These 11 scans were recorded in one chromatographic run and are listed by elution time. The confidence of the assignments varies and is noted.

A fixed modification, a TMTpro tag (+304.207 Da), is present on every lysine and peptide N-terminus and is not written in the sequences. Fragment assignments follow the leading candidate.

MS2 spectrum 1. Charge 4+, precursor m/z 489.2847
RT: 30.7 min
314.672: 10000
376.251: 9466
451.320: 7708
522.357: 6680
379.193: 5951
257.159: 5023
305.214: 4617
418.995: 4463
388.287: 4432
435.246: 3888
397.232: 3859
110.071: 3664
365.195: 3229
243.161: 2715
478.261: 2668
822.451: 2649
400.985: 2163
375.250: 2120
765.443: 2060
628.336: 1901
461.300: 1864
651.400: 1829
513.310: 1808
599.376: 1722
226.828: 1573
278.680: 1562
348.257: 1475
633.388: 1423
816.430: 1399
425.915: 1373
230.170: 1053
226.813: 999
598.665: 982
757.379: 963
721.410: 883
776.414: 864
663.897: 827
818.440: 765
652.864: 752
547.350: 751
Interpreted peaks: y1 = 451.320 | y2 = 522.357 | y3 = 651.400 | y4 = 765.443 | y5^2+ = 599.376 | y6^2+ = 663.897 | y7^2+ = 721.410 | b1 = 376.251 | b2 = 513.310 | b2^2+ = 257.159 | b3 = 628.336 | b3^2+ = 314.672 | b4 = 757.379 | b4^2+ = 379.193 | b5^3+ = 397.232 | b6^3+ = 435.246 | b7^3+ = 478.261 | y3-18 = 633.388 | a1 = 348.257 | internal KN = 547.350 | imm H = 110.071 | intact tag = 305.214
Proposed peptide: AHDEKNQ[+0.9840]AK
Estimated probability: 70%
Also possible: AHDEKN[+0.9840]QAK (prob. 30%)
Positional isomers that this scan does not fully resolve.
From protein: Small ribosomal subunit protein uS17 (rpsQ, Q6MJ23)

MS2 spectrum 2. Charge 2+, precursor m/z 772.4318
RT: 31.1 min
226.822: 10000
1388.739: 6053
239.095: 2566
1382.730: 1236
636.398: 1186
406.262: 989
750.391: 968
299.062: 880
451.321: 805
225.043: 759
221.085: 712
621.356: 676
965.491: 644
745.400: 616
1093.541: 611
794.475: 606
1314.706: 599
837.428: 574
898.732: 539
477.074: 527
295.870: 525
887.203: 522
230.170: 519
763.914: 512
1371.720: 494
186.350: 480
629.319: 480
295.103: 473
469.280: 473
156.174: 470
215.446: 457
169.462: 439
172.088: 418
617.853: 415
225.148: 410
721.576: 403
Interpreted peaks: y1 = 451.321 | y3 = 636.398 | y5 = 794.475 | b1 = 406.262 | b3 = 621.356 | b4 = 750.391 | b5 = 837.428 | b7 = 965.491 | b8 = 1093.541 | p-17^2+ = 763.914
Proposed peptide: TTNESAGQK
Estimated probability: 99%
Termini: one end was not made by the enzyme
Residues whose order the peaks leave open: T2-N3

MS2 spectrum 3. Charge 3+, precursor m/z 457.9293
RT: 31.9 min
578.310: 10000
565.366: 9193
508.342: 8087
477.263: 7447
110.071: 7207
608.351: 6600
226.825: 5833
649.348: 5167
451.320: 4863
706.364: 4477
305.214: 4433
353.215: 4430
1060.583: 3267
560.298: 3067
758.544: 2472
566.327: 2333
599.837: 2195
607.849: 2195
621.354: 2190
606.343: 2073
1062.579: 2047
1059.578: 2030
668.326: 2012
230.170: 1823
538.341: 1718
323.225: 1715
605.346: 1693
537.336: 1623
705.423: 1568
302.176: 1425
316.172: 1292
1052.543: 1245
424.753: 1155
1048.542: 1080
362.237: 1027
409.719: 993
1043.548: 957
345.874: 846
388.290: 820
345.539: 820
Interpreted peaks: y1 = 451.320 | y2 = 508.342 | y3 = 565.366 | b1 = 362.237 | b2 = 477.263 | b3 = 578.310 | b4 = 649.348 | b5 = 706.364 | y5-18 = 705.423 | y5-18^2+ = 353.215 | b3-18 = 560.298 | a4 = 621.354 | intact tag = 305.214
Proposed peptide: GDTAGTGGK
Estimated probability: 99%
Residues whose order the peaks leave open: none

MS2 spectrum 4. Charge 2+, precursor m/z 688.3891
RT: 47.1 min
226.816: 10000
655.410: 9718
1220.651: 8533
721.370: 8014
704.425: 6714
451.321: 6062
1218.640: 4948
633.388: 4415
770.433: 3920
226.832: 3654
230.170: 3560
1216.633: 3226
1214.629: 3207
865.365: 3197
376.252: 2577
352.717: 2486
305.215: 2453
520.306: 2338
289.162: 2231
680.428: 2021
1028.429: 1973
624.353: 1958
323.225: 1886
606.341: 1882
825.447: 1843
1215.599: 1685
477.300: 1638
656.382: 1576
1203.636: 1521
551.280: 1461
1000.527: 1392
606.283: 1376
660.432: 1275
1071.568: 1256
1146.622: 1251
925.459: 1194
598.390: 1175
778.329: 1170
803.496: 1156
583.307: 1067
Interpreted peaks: y1 = 451.321 | y2 = 598.390 | y3 = 655.410 | y4 = 770.433 | y6 = 1000.527 | b1 = 376.252 | b2 = 477.300 | b3 = 606.341 | b4 = 721.370 | b6 = 925.459 | intact tag = 305.215
Proposed peptide: ATEN[+0.9840]GFK
Estimated probability: 99%
Residues whose order the peaks leave open: none

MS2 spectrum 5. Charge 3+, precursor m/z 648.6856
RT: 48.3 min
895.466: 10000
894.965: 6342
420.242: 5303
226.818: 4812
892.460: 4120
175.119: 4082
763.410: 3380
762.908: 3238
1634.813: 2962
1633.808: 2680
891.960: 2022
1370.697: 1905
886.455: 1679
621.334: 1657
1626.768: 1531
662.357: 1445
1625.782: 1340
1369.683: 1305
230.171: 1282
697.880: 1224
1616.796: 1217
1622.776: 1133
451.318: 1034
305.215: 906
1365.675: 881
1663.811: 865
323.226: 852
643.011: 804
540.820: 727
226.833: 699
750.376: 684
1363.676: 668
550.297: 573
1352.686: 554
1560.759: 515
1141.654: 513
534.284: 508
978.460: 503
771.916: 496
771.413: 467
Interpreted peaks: y1 = 175.119 | y4 = 550.297 | y5 = 621.334 | y6 = 750.376 | y8 = 978.460 | y10^2+ = 762.908 | b1 = 420.242 | b2 = 534.284 | b4^2+ = 540.820 | b6^2+ = 662.357 | b7^2+ = 697.880 | b8^2+ = 771.413 | p-17^3+ = 643.011 | intact tag = 305.215 | y10^2+ isotope = 763.410 | b8^2+ isotope = 771.916
Proposed peptide: N[+0.9840]NKNNEAFLDR
Estimated probability: 98%
Residues whose order the peaks leave open: L9-D10

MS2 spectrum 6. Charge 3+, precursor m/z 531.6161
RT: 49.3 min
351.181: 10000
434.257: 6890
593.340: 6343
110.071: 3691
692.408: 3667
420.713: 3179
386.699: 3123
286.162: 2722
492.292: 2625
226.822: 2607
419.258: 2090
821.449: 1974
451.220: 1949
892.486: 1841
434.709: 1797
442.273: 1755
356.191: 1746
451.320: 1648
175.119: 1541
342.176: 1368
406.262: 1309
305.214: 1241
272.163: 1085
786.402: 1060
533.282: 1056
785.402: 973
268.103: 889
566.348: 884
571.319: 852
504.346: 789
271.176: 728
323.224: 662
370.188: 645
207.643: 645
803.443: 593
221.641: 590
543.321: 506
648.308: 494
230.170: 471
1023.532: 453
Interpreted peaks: nothing assigned
Proposed peptide: unknown

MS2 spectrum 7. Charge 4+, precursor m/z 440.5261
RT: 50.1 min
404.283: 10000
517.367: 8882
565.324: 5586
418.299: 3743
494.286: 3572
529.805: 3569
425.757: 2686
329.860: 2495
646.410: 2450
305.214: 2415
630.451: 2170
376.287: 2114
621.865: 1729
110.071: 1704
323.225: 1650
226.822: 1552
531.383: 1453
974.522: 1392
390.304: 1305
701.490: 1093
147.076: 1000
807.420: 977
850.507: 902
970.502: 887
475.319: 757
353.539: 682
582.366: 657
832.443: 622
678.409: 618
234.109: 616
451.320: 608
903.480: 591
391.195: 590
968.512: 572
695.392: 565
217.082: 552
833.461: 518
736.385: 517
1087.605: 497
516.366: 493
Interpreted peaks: y1 = 451.320 | y6^2+ = 529.805 | y7^2+ = 565.324 | y8^2+ = 621.865 | y9^2+ = 678.409 | b1 = 404.283 | b2 = 517.367 | b3 = 630.451 | b4 = 701.490 | a1 = 376.287 | intact tag = 305.214
Proposed peptide: VILAETEILK and a sodium ion in place of a proton (+21.982 Da), position not fixed by the fragments
Estimated probability: 90%
From protein: Uncharacterized protein (Bd3345, Q6MI31)

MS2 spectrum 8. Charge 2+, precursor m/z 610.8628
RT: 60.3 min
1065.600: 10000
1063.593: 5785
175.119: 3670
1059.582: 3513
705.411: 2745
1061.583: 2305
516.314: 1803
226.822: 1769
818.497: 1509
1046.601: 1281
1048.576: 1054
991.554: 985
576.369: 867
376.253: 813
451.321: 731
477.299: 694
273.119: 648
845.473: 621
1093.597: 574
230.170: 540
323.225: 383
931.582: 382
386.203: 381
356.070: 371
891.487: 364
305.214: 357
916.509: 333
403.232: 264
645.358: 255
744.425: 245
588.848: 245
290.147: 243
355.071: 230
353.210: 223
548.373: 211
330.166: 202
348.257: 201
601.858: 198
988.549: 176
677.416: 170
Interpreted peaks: y1 = 175.119 | y2 = 290.147 | y3 = 403.232 | y4 = 516.314 | y5 = 645.358 | y6 = 744.425 | y7 = 845.473 | b1 = 376.253 | b2 = 477.299 | b3 = 576.369 | b4 = 705.411 | b5 = 818.497 | b6 = 931.582 | b7 = 1046.601 | y2-17 = 273.119 | y3-17 = 386.203 | a1 = 348.257 | a3 = 548.373 | a4 = 677.416 | p-18^2+ = 601.858 | internal TVE = 330.166 | intact tag = 305.214
Proposed peptide: ATVELLN[+0.9840]R
Estimated probability: 99%
Residues whose order the peaks leave open: none

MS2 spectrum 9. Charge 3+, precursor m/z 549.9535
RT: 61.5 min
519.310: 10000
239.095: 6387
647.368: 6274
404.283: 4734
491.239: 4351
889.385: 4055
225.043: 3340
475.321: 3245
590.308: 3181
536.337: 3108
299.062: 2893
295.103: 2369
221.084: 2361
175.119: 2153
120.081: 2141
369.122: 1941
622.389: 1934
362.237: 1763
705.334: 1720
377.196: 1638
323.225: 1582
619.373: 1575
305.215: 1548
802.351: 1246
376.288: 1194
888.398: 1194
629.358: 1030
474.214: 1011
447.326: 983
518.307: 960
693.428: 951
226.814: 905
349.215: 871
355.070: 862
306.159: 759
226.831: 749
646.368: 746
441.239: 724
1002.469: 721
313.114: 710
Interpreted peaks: y1 = 175.119 | y2 = 306.159 | y3 = 377.196 | y4 = 491.239 | y5 = 590.308 | y6 = 705.334 | y8 = 888.398 | b1 = 404.283 | b2 = 519.310 | b3 = 647.368 | y4-17 = 474.214 | y7-17 = 802.351 | b3-18 = 629.358 | a1 = 376.288 | a3 = 619.373 | intact tag = 305.215
Proposed peptide: VDQLS[-18.0106]NDVNAMR
Estimated probability: 85%
Also possible: none of these (prob. 15%)
Residues whose order the peaks leave open: S5-N6

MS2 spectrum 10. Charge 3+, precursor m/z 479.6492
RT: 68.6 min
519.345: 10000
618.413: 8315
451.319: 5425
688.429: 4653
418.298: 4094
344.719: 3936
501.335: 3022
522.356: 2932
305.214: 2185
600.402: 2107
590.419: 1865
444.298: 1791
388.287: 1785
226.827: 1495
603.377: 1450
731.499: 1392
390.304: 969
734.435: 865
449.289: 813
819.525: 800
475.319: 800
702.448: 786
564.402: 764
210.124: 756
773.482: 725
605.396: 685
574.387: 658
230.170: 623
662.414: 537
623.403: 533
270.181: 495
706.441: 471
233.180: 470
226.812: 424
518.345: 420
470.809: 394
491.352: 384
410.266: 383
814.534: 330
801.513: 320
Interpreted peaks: y1 = 451.319 | y2 = 522.356 | y3 = 623.403 | y4 = 706.441 | y5 = 819.525 | y5^2+ = 410.266 | b1 = 418.298 | b2 = 519.345 | b3 = 618.413 | b4 = 731.499 | b5 = 814.534 | y3-18 = 605.396 | y4-18 = 688.429 | y4-18^2+ = 344.719 | y5-18 = 801.513 | b2-18 = 501.335 | b3-18 = 600.402 | a1 = 390.304 | a2 = 491.352 | a3 = 590.419 | intact tag = 305.214
Proposed peptide: ITVLT[-18.0106]TAK
Estimated probability: 80%
Also possible: ITVLTT[-18.0106]AK (prob. 10%)
Positional isomers that this scan does not fully resolve.
From protein: Nucleoside diphosphate kinase (ndk, Q6MGU4)

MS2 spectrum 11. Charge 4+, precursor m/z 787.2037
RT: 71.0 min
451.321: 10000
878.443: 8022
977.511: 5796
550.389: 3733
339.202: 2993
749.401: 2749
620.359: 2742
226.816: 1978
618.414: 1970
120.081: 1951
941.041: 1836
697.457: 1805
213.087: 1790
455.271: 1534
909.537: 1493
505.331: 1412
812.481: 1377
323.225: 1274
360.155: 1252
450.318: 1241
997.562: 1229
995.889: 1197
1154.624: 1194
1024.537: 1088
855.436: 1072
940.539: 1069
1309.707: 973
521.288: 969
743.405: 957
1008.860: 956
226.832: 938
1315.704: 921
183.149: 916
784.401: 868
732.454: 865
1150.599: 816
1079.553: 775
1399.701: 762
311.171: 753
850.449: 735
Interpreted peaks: y1 = 451.321 | y7 = 1150.599 | y11^2+ = 940.539 | b2 = 505.331 | b3 = 618.414 | b4 = 732.454 | y11^2+ isotope = 941.041
Proposed peptide: SLLNQQIYPSIKPGYHMNK picked at isotope +2
Estimated probability: 80%
Also possible: none of these (prob. 20%)

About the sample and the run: enzyme=trypsin. Run on Orbitrap Fusion Lumos.